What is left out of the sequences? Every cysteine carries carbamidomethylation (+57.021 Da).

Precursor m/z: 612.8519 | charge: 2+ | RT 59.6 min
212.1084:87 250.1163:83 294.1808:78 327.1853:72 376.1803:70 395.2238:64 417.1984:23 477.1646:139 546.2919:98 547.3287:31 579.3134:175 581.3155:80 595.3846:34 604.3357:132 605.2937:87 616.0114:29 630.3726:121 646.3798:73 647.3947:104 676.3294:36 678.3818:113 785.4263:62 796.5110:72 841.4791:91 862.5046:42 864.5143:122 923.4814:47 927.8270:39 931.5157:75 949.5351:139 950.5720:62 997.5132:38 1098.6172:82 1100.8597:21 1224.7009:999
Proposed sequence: KFSIAVPSTFK 0.99
Modified residues: none
Calculated mass: 1223.6914 Da
Error: -1.8 ppm
Bonds covered: 6 of 10
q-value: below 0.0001
Measured neutral mass: 1223.689 Da
Order not fixed by the main ion series: K1-F2, I4-A5, P7-S8, F10-K11
What each peak is:
1224.7009 → prec+
579.3134 → y5+
949.5351 → y9+
604.3357 → prec-NH3++
678.3818 → y6+
294.1808 → y2+
931.5157 → b9+
395.2238 → y3+
862.5046 → y8+
547.3287 → b5+

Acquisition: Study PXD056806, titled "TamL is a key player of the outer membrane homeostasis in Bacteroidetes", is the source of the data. The sample was sourced from Flavobacterium johnsoniae. Conditions of this sample: medium: CYE medium. The sample was digested using trypsin. Spectra from timsTOF Pro.